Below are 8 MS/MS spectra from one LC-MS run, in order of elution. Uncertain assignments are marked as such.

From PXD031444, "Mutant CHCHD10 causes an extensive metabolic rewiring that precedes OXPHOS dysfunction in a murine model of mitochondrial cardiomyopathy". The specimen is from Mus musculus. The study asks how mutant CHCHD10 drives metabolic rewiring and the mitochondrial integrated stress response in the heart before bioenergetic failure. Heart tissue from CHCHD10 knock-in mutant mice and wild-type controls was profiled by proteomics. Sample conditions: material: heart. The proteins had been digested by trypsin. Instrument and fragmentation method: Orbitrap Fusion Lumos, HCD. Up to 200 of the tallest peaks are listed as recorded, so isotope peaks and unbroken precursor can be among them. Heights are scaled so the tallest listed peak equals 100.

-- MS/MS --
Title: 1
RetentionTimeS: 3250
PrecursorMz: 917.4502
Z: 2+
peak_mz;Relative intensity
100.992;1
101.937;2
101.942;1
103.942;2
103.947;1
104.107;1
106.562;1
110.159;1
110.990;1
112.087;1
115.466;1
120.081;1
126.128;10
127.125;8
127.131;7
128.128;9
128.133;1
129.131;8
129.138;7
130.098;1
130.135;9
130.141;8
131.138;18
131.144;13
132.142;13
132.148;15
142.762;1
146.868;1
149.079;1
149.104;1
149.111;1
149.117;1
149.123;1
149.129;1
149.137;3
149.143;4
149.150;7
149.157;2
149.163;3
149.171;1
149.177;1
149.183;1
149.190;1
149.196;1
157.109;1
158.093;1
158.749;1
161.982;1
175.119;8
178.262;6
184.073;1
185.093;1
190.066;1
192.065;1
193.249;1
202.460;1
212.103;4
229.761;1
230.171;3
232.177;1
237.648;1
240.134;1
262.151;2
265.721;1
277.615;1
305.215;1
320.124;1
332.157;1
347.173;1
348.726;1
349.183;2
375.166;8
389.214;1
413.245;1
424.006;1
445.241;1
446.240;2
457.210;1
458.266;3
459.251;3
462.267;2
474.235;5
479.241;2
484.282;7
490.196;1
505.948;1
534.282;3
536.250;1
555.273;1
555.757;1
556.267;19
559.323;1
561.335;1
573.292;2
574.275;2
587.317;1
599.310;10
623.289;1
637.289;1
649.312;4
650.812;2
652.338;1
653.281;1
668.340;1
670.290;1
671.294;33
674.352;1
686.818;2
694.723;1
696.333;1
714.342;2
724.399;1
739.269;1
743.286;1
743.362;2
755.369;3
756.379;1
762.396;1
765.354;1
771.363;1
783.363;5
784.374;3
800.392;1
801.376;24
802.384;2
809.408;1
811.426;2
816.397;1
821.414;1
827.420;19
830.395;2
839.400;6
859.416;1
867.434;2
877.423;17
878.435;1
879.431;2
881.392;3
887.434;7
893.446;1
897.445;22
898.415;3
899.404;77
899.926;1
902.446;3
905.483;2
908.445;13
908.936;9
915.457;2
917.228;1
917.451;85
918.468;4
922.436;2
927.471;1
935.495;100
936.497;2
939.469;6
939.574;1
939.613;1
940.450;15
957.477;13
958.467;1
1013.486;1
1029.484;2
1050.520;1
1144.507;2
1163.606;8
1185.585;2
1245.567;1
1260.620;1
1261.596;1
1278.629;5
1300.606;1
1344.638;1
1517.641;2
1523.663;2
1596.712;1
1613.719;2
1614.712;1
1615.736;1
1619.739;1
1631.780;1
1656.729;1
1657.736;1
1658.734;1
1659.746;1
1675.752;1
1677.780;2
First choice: (tmtpro)-GGDDLDPNYVLSSR plus a sodium ion in place of a proton (+21.982 Da), site not determined (confidence 90%)
Peak labels: 112.087 -> Imm-R-NH3, 126.128 -> reporter ion, 127.125 -> reporter ion, 127.131 -> reporter ion, 128.128 -> reporter ion, 128.133 -> reporter ion, 129.131 -> reporter ion, 129.138 -> reporter ion, 130.135 -> reporter ion, 130.141 -> reporter ion, 131.138 -> reporter ion, 131.144 -> reporter ion, 132.142 -> reporter ion, 132.148 -> reporter ion, 157.109 -> y1-H2O, 158.093 -> y1-NH3, 175.119 -> y1, 212.103 -> internal-PN, 262.151 -> y2, 305.215 -> intact tag, 332.157 -> y3-NH3, 349.183 -> y3, 375.166 -> internal-PNY, 445.241 -> y4-NH3, 459.251 -> y8-H2O++, 462.267 -> y4, 474.235 -> internal-PNYV, 490.196 -> internal-DPNY, 556.267 -> b3, 561.335 -> y5, 587.317 -> internal-PNYVL, 653.281 -> b4-H2O, 671.294 -> b4, 674.352 -> internal-PNYVLS, 724.399 -> y6, 821.414 -> y7-NH3, 881.392 -> b6-H2O, 899.404 -> b6, 908.445 -> precursor-H2O++, 917.451 -> precursor++, 935.495 -> y8, 936.497 -> y8 13C, 1050.520 -> y9, 1163.606 -> y10, 1260.620 -> y11-H2O, 1261.596 -> y11-NH3, 1278.629 -> y11

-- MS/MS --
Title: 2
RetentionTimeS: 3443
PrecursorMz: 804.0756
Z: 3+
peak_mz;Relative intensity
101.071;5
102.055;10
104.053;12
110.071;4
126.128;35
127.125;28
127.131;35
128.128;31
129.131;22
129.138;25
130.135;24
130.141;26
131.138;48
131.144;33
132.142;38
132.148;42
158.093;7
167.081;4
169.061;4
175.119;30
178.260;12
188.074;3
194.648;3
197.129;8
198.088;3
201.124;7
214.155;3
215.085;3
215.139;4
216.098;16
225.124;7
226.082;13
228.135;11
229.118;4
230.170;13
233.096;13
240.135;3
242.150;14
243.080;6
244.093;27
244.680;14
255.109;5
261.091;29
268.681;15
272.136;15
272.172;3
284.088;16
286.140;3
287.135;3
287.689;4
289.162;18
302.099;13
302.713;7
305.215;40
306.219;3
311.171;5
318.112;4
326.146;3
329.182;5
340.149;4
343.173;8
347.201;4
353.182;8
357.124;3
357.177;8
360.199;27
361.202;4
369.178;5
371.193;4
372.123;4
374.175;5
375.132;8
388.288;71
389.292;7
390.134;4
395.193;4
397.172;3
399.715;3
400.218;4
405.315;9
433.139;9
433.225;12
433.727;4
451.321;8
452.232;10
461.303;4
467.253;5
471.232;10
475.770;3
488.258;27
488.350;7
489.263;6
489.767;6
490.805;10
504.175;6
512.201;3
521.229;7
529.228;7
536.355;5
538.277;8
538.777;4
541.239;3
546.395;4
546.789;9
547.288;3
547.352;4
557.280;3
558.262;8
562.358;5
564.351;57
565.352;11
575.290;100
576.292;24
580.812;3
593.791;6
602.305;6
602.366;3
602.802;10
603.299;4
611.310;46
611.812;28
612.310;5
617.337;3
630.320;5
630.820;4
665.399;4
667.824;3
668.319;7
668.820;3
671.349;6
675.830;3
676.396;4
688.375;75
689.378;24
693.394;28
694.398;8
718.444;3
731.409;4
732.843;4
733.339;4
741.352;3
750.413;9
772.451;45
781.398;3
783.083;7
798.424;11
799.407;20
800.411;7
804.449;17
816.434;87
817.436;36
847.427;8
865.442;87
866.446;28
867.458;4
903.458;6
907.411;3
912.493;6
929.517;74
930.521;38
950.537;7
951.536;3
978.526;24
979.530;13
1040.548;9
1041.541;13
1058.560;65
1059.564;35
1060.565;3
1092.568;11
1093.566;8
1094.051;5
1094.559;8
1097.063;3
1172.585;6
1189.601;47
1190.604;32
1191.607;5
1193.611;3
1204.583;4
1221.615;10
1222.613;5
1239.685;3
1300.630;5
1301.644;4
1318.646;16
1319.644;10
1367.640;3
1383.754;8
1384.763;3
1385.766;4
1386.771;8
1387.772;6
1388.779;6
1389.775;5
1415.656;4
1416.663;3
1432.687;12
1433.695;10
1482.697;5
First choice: K(tmtpro)MEGDLNEMEIQLSQANR (confidence 95%)
Peak labels: 101.071 -> Imm-Q, 102.055 -> Imm-E, 104.053 -> Imm-M, 126.128 -> reporter ion, 127.125 -> reporter ion, 127.131 -> reporter ion, 128.128 -> reporter ion, 129.131 -> reporter ion, 129.138 -> reporter ion, 130.135 -> reporter ion, 130.141 -> reporter ion, 131.138 -> reporter ion, 131.144 -> reporter ion, 132.142 -> reporter ion, 132.148 -> reporter ion, 158.093 -> y1-NH3, 175.119 -> y1, 198.088 -> internal-SQ-H2O, 201.124 -> internal-LS, 214.155 -> internal-IQ-CO, 216.098 -> internal-SQ, 226.082 -> internal-NE-H2O, 228.135 -> internal-LN, 229.118 -> internal-DL, 233.096 -> internal-ME-CO, 242.150 -> internal-IQ, 243.080 -> internal-ME-H2O, 244.093 -> internal-NE, 261.091 -> internal-ME, 272.136 -> y2-NH3, 284.088 -> internal-EGD-H2O, 286.140 -> internal-GDL, 287.135 -> internal-SQA, 289.162 -> y2, 302.099 -> internal-EGD, 305.215 -> intact tag, 306.219 -> intact tag 13C, 311.171 -> internal-QLS-H2O, 318.112 -> internal-MEG, 329.182 -> internal-QLS, 343.173 -> y3-NH3, 347.201 -> b3++, 353.182 -> internal-EIQ-H2O, 357.124 -> internal-NEM-H2O, 357.177 -> internal-LNE, 360.199 -> y3, 361.202 -> y3 13C, 371.193 -> internal-EIQ, 372.123 -> internal-EME-H2O, 374.175 -> internal-MEI, 375.132 -> internal-NEM, 390.134 -> internal-EME, 399.715 -> y7-H2O++, 400.218 -> internal-LSQA, 405.315 -> a1, 433.139 -> internal-MEGD, 433.225 -> b5++, 433.727 -> b5++ 13C, 471.232 -> y4-NH3, 488.258 -> y4, 489.263 -> y4 13C, 489.767 -> b6++, 504.175 -> internal-NEME, 536.355 -> a2, 538.277 -> b7-NH3++, 538.777 -> b7-NH3++ 13C, 546.789 -> b7++, 547.288 -> b7++ 13C, 557.280 -> y5-H2O, 558.262 -> y5-NH3, 564.351 -> b2, 565.352 -> b2 13C, 575.290 -> y5, 576.292 -> y5 13C, 602.305 -> b8-H2O++, 602.802 -> b8-NH3++, 603.299 -> b8-NH3++ 13C, 611.310 -> b8++, 611.812 -> b8++ 13C, 612.310 -> b8++ 13C2, 665.399 -> a3, 667.824 -> b9-H2O++, 668.319 -> b9-NH3++, 668.820 -> b9-NH3++ 13C, 671.349 -> y6-NH3, 688.375 -> y6, 689.378 -> y6 13C, 693.394 -> b3, 694.398 -> b3 13C, 732.843 -> b10-NH3++, 733.339 -> b10-NH3++ 13C, 741.352 -> b10++, 750.413 -> b4, 798.424 -> y7-H2O, 799.407 -> y7-NH3, 800.411 -> y7-NH3 13C, 816.434 -> y7, 817.436 -> y7 13C, 847.427 -> b5-H2O, 865.442 -> b5, 866.446 -> b5 13C, 912.493 -> y8-NH3, 929.517 -> y8, 930.521 -> y8 13C, 950.537 -> a6, 951.536 -> a6 13C, 978.526 -> b6, 979.530 -> b6 13C, 1040.548 -> y9-H2O, 1041.541 -> y9-NH3, 1058.560 -> y9, 1059.564 -> y9 13C, 1060.565 -> y9 13C2, 1092.568 -> b7, 1093.566 -> b7 13C, 1189.601 -> y10, 1190.604 -> y10 13C, 1191.607 -> y10 13C2, 1193.611 -> a8, 1204.583 -> b8-NH3, 1221.615 -> b8, 1222.613 -> b8 13C, 1300.630 -> y11-H2O, 1301.644 -> y11-H2O 13C, 1318.646 -> y11, 1319.644 -> y11 13C, 1415.656 -> y12-NH3, 1416.663 -> y12-NH3 13C, 1432.687 -> y12, 1433.695 -> y12 13C

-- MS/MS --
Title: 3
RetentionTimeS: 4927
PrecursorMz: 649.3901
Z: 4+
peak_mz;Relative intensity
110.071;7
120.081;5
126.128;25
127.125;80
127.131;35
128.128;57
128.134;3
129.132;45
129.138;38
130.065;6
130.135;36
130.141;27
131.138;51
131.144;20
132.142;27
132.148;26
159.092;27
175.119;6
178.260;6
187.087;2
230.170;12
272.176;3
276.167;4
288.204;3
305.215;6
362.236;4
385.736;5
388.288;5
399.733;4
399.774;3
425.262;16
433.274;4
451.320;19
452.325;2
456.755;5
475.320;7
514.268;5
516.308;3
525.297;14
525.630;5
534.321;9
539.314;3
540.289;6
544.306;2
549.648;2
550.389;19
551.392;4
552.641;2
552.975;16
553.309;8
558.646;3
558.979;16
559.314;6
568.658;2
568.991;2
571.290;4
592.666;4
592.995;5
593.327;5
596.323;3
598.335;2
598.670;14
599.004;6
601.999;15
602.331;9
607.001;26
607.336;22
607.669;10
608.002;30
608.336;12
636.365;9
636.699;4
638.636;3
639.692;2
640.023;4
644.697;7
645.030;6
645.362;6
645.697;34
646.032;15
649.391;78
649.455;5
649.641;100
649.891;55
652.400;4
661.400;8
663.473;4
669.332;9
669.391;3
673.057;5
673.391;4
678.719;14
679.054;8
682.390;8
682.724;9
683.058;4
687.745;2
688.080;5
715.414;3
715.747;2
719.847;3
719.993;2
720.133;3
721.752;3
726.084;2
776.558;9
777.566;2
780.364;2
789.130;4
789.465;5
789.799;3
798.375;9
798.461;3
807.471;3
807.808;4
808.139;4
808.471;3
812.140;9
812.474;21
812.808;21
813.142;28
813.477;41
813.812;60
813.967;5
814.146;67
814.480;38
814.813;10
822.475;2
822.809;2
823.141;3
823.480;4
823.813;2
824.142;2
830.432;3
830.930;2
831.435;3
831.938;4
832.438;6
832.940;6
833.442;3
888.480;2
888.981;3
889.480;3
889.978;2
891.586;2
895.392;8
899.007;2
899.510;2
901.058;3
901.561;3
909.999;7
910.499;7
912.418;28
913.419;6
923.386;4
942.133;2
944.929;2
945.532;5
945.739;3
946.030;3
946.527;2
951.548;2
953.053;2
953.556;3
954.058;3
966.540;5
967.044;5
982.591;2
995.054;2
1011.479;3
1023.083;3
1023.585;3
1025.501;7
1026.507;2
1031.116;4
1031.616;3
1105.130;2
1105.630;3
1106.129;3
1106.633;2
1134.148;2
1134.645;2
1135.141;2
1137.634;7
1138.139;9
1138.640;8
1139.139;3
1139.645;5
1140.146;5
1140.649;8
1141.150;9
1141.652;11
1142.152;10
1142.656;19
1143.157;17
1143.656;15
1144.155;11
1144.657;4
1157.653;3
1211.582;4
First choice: (tmtpro)-GATPYGGVK(tmtpro)LEDLIVK(tmtpro) with a sodium ion in place of a proton (+21.982 Da); the site is not settled (confidence 40%)
Peak labels: 126.128 -> reporter ion, 127.125 -> reporter ion, 127.131 -> reporter ion, 128.128 -> reporter ion, 128.134 -> reporter ion, 129.132 -> reporter ion, 129.138 -> reporter ion, 130.135 -> reporter ion, 130.141 -> reporter ion, 131.138 -> reporter ion, 131.144 -> reporter ion, 132.142 -> reporter ion, 132.148 -> reporter ion, 305.215 -> intact tag, 362.236 -> b1, 433.274 -> b2, 451.320 -> y1, 452.325 -> y1 13C, 516.308 -> b3-H2O, 534.321 -> b3, 550.389 -> y2, 551.392 -> y2 13C, 649.391 -> precursor++++, 649.641 -> precursor++++ 13C, 649.891 -> precursor++++ 13C2, 663.473 -> y3, 687.745 -> y13+++, 688.080 -> y13+++ 13C, 776.558 -> y4, 777.566 -> y4 13C, 891.586 -> y5, 901.058 -> y11++, 901.561 -> y11++ 13C, 909.999 -> b12++, 910.499 -> b12++ 13C, 966.540 -> b13++, 967.044 -> b13++ 13C, 982.591 -> y12++, 1023.083 -> b14++, 1023.585 -> b14++ 13C, 1031.116 -> y13++, 1031.616 -> y13++ 13C

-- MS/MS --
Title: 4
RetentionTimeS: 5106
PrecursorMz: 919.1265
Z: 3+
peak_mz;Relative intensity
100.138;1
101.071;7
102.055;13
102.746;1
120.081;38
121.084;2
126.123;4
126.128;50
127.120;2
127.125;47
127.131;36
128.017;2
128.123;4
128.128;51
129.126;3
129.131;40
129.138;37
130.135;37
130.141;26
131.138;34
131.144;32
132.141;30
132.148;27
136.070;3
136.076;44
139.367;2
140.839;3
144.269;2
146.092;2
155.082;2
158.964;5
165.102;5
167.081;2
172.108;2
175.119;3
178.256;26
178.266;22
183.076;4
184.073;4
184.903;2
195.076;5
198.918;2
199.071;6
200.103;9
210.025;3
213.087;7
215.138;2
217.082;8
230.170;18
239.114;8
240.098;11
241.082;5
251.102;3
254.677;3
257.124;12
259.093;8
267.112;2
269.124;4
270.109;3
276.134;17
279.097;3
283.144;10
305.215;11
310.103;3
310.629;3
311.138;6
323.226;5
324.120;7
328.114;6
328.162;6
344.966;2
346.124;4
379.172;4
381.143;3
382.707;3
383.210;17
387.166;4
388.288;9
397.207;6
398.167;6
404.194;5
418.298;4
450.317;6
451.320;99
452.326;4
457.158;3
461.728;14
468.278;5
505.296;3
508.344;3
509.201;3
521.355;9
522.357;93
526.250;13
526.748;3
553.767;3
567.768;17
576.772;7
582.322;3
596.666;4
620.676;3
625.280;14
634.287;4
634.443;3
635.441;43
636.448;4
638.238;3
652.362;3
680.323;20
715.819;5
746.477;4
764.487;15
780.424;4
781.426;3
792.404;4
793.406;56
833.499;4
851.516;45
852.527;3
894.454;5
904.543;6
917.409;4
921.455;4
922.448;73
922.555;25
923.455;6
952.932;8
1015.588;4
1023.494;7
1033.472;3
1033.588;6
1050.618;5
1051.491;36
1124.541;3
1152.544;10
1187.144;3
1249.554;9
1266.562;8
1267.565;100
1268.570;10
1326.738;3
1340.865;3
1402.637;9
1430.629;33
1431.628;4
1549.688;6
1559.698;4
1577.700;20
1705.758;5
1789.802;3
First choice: (tmtpro)-YDDIEETN(-nh3)YFQQASELAK(tmtpro) (confidence 75%)
Peak labels: 101.071 -> Imm-Q, 102.055 -> Imm-E, 120.081 -> Imm-F, 121.084 -> Imm-F 13C, 126.123 -> reporter ion, 126.128 -> reporter ion, 127.120 -> reporter ion, 127.125 -> reporter ion, 127.131 -> reporter ion, 128.123 -> reporter ion, 128.128 -> reporter ion, 129.126 -> reporter ion, 129.131 -> reporter ion, 129.138 -> reporter ion, 130.135 -> reporter ion, 130.141 -> reporter ion, 131.138 -> reporter ion, 131.144 -> reporter ion, 132.141 -> reporter ion, 132.148 -> reporter ion, 136.076 -> Imm-Y, 172.108 -> internal-QA-CO, 199.071 -> internal-TN(-nh3), 200.103 -> internal-QA, 217.082 -> internal-SE, 241.082 -> internal-EE-H2O, 257.124 -> internal-QQ, 259.093 -> internal-EE, 276.134 -> internal-FQ, 283.144 -> internal-YF-CO, 305.215 -> intact tag, 310.103 -> internal-ETN(-nh3)-H2O, 311.138 -> internal-YF, 328.114 -> internal-ETN(-nh3), 328.162 -> internal-QQA, 404.194 -> internal-FQQ, 451.320 -> y1, 452.326 -> y1 13C, 457.158 -> internal-EETN(-nh3), 468.278 -> b1, 509.201 -> internal-TN(-nh3)YF, 522.357 -> y2, 635.441 -> y3, 636.448 -> y3 13C, 680.323 -> b3-H2O, 746.477 -> y4-H2O, 764.487 -> y4, 793.406 -> y11++, 833.499 -> y5-H2O, 851.516 -> y5, 904.543 -> y6-H2O, 922.448 -> b5-H2O, 922.555 -> y6, 923.455 -> b5-H2O 13C, 1033.588 -> y7-NH3, 1050.618 -> y7, 1051.491 -> b6-H2O, 1152.544 -> b7-H2O, 1249.554 -> b8-H2O, 1267.565 -> b8, 1268.570 -> b8 13C, 1402.637 -> a9, 1430.629 -> b9, 1431.628 -> b9 13C, 1559.698 -> b10-H2O, 1577.700 -> b10, 1705.758 -> b11

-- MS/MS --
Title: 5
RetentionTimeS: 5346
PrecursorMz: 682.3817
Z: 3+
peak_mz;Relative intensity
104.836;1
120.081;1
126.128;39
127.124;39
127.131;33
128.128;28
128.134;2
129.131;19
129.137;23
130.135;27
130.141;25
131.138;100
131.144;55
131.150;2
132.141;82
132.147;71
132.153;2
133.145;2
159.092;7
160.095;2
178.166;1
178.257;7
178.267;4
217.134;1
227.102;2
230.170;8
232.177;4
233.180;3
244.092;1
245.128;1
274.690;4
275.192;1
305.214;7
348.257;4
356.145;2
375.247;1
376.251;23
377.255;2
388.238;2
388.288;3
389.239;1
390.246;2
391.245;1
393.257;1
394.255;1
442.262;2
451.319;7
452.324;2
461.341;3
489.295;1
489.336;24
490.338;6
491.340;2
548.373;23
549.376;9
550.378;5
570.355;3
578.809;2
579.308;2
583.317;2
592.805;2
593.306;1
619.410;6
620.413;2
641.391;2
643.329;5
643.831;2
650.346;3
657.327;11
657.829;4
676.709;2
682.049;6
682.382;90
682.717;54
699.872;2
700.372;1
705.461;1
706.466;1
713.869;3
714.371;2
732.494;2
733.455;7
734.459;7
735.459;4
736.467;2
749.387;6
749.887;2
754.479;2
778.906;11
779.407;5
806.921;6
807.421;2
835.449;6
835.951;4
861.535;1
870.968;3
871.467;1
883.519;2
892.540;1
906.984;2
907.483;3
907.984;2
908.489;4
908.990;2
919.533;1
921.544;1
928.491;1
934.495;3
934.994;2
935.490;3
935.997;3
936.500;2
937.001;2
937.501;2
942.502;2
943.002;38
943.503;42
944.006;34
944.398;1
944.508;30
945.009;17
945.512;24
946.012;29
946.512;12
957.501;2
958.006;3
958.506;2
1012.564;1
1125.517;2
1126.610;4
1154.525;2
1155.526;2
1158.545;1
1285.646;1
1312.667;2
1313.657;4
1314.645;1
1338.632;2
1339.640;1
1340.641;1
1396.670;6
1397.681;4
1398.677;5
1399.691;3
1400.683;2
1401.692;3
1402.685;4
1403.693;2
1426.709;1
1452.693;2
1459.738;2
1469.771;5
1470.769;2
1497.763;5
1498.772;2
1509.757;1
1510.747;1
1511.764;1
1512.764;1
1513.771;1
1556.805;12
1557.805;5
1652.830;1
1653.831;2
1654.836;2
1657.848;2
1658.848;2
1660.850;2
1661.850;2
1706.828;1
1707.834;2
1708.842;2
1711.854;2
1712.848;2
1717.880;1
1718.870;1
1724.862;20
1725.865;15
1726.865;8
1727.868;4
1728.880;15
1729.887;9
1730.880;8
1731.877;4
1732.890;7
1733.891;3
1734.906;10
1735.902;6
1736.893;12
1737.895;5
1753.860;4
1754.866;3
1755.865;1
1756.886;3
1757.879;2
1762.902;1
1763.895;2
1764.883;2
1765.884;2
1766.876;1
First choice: no confident match

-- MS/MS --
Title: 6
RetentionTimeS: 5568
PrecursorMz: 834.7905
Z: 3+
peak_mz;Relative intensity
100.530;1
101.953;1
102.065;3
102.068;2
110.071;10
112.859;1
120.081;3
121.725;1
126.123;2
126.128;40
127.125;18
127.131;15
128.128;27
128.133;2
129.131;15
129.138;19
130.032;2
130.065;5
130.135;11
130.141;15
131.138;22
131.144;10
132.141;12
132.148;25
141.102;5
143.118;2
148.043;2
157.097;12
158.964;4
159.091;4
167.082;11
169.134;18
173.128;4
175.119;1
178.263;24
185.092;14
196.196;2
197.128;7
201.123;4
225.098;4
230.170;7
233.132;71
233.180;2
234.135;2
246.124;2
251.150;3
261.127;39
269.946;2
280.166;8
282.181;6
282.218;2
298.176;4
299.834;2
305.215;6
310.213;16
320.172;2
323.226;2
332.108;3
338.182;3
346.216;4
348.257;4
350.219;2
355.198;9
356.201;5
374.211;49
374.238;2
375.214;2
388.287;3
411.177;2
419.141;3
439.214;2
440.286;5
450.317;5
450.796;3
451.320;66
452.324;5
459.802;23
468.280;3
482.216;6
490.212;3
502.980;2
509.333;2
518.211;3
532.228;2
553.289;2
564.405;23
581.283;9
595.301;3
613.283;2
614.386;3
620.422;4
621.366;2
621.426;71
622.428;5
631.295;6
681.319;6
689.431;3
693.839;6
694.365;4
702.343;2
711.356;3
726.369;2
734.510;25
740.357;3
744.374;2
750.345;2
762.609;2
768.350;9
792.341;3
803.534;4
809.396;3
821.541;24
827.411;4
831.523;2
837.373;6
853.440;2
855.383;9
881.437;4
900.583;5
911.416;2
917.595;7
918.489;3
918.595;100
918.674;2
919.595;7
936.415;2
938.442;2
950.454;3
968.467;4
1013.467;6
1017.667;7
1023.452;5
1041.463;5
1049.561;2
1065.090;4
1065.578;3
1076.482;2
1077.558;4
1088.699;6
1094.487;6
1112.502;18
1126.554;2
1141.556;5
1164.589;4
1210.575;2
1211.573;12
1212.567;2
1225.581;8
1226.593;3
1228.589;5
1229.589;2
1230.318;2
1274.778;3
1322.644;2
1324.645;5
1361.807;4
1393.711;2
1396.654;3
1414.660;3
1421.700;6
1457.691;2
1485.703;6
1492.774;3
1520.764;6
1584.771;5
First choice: M(ox)LISSEDVLHSWAVPSLGLK(tmtpro) (confidence 99%)
Peak labels: 110.071 -> Imm-H, 126.123 -> reporter ion, 126.128 -> reporter ion, 127.125 -> reporter ion, 127.131 -> reporter ion, 128.128 -> reporter ion, 128.133 -> reporter ion, 129.131 -> reporter ion, 129.138 -> reporter ion, 130.135 -> reporter ion, 130.141 -> reporter ion, 131.138 -> reporter ion, 131.144 -> reporter ion, 132.141 -> reporter ion, 132.148 -> reporter ion, 157.097 -> internal-PS-CO, 159.091 -> Imm-W, 167.082 -> internal-PS-H2O, 173.128 -> internal-IS-CO, 185.092 -> internal-PS, 197.128 -> b2-CH4SO, 201.123 -> internal-IS, 225.098 -> internal-HS, 233.132 -> a2, 234.135 -> a2 13C, 251.150 -> internal-LH, 261.127 -> b2, 280.166 -> internal-PSL-H2O, 298.176 -> internal-PSL, 305.215 -> intact tag, 310.213 -> b3-CH4SO, 320.172 -> internal-LHS-H2O, 332.108 -> internal-SED, 338.182 -> internal-LHS, 346.216 -> a3, 350.219 -> internal-VLH, 355.198 -> internal-AVPS, 374.211 -> b3, 375.214 -> b3 13C, 411.177 -> internal-HSW, 419.141 -> internal-SSED, 450.796 -> y6-H2O++, 451.320 -> y1, 452.324 -> y1 13C, 459.802 -> y6++, 468.280 -> internal-PSLGL, 482.216 -> internal-HSWA, 509.333 -> y7++, 564.405 -> y2, 621.426 -> y3, 622.428 -> y3 13C, 734.510 -> y4, 792.341 -> b7, 803.534 -> y5-H2O, 821.541 -> y5, 827.411 -> b8-CH4SO, 900.583 -> y6-H2O, 918.595 -> y6, 919.595 -> y6 13C, 1017.667 -> y7, 1065.090 -> y17++, 1077.558 -> b10-CH4SO, 1088.699 -> y8, 1141.556 -> b10, 1164.589 -> b11-CH4SO, 1210.575 -> b11-H2O, 1228.589 -> b11, 1229.589 -> b11 13C, 1274.778 -> y9, 1361.807 -> y10, 1396.654 -> b12-H2O, 1414.660 -> b12, 1421.700 -> b13-CH4SO, 1485.703 -> b13, 1520.764 -> b14-CH4SO, 1584.771 -> b14

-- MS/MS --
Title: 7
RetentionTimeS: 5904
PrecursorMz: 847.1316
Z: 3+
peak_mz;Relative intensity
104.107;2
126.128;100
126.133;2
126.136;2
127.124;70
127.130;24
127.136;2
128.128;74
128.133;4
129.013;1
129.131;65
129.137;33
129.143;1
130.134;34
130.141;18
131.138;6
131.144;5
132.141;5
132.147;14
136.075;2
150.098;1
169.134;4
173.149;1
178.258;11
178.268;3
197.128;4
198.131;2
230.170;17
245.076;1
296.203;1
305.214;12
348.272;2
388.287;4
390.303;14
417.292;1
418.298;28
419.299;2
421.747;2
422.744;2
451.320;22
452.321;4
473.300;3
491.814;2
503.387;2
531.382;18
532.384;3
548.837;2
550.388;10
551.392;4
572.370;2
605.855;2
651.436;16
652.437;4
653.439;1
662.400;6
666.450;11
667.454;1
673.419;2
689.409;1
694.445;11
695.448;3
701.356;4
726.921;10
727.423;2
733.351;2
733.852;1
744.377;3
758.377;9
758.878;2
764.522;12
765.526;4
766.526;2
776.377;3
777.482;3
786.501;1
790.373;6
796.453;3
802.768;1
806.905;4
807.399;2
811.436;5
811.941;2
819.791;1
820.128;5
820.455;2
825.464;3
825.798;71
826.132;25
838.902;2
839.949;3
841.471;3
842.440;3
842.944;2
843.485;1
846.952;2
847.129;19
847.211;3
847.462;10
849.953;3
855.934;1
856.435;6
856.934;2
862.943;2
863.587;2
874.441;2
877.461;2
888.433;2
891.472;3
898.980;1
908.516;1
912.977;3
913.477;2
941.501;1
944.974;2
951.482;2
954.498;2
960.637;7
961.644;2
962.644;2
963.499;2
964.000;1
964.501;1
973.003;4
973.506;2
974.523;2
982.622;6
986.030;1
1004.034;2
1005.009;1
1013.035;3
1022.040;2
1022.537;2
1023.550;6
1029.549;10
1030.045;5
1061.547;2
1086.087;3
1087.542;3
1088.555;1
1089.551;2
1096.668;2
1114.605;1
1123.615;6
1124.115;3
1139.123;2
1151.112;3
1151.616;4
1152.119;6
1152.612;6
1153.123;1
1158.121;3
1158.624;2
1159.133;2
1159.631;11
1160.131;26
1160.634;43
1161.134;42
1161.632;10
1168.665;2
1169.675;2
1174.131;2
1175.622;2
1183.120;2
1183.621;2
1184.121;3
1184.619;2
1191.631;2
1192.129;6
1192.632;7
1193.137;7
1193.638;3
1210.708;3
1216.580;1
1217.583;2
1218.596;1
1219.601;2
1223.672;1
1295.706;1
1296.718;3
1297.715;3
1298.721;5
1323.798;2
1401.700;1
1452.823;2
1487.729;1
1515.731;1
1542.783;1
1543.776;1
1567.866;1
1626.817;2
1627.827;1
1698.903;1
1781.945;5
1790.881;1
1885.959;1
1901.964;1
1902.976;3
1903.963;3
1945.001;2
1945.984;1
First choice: unknown

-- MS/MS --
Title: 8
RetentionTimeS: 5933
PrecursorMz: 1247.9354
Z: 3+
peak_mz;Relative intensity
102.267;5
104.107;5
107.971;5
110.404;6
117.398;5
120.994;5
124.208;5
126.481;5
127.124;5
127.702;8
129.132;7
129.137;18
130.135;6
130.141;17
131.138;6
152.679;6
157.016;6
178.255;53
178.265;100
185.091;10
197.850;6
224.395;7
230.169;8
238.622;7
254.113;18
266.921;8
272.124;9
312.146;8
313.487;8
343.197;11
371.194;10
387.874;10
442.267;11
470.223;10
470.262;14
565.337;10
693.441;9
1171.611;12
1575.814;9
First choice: SPSVVISDDEPGYDLDLFC(cam)IPNHYAEDLEK(tmtpro) (confidence 60%)
Peak labels: 127.124 -> reporter ion, 129.132 -> reporter ion, 129.137 -> reporter ion, 130.135 -> reporter ion, 130.141 -> reporter ion, 131.138 -> reporter ion, 185.091 -> b2, 254.113 -> b3-H2O, 272.124 -> b3, 343.197 -> a4, 371.194 -> b4, 442.267 -> a5, 470.262 -> b5, 565.337 -> b6-H2O, 693.441 -> y3, 1171.611 -> y7